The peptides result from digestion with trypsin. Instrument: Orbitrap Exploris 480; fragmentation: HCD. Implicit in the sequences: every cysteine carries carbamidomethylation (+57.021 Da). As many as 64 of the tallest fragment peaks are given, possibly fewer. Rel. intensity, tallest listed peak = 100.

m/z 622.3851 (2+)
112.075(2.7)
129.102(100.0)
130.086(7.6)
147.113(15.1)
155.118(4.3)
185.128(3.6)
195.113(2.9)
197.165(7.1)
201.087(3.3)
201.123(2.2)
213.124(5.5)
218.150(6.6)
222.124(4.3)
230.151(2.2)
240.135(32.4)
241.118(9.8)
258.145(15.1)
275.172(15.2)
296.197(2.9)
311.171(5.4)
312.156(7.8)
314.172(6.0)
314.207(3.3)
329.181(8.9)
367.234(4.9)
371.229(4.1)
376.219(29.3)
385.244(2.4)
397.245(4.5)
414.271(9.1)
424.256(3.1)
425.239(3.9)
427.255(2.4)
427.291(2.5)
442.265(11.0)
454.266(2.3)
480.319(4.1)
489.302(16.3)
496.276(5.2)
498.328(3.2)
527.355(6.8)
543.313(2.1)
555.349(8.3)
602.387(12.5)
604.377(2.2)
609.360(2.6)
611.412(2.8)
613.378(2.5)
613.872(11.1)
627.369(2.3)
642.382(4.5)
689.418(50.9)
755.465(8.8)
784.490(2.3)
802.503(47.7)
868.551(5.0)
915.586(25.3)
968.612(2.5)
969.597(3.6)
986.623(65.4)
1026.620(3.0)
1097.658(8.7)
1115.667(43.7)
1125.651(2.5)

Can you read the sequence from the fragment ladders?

The precursor ion (m/z 622.3851, charge 2+) has a neutral mass of 1242.756 Da.

y-ion ladder, read starting at the C-terminus, from H2O plus a proton (19.018):
y1 147.113: +128.095 = K
y2 218.150: +71.037 = A
y3 275.172: +57.022 = G
y4 376.219: +101.047 = T
y5 489.302: +113.083 = L/I
y6 602.387: +113.085 = L/I
y7 689.418: +87.031 = S
y8 802.503: +113.085 = L/I
y9 915.586: +113.083 = L/I
y10 986.623: +71.037 = A
y11 1115.667: +129.044 = E
From the last y ion to the intact peptide (MH+): 128.10 = K

From a start of one proton (1.007), the b ions read from the N-terminal end:
b2 258.145: +257.138 = a gap consistent with E + K, or R + T
b3 329.181: +71.036 = A
b4 442.265: +113.084 = L/I
b5 555.349: +113.084 = L/I
b6 642.382: +87.033 = S
b7 755.465: +113.083 = L/I
b8 868.551: +113.086 = L/I
b9 969.597: +101.046 = T
b10 1026.620: +57.023 = G
b11 1097.658: +71.038 = A
MH+ - H2O - last b ion: 128.09 = K

KEALLSLLTGAK is the matched peptide, and its calculated mass is 1242.755 Da. Note that the steps do not separate L from I.

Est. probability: 99%
Assigned peaks: 129.102 (y1-H2O) | 986.623 (y10) | 689.418 (y7) | 802.503 (y8) | 1115.667 (y11) | 240.135 (b2-H2O) | 376.219 (y4) | 915.586 (y9) | 489.302 (y5) | 275.172 (y3) | 258.145 (b2) | 147.113 (y1) | 602.387 (y6) | 613.872 (p-NH3²⁺) | 442.265 (b4) | 241.118 (b2-NH3) | 414.271 (a4) | 329.181 (b3) | 755.465 (b7) | 1097.658 (b11) | 555.349 (b5) | 312.156 (b3-NH3) | 130.086 (y1-NH3) | 527.355 (a5) | 218.150 (y2) | 314.172 (internal EAL) | 311.171 (b3-H2O) | 868.551 (b8) | 642.382 (b6) | 425.239 (b4-NH3) | 969.597 (b9) | 185.128 (internal AL) | 314.207 (internal LLS) | 201.087 (internal EA) | 424.256 (b4-H2O) | 1026.620 (b10) | 296.197 (internal LLS-H2O) | 968.612 (y10-H2O) | 427.291 (internal LLSL) | 613.378 (p-H2O²⁺) | 385.244 (internal ALLS) | 427.255 (internal EALL) | 784.490 (y8-H2O) | 201.123 (y2-NH3) | 230.151 (a2)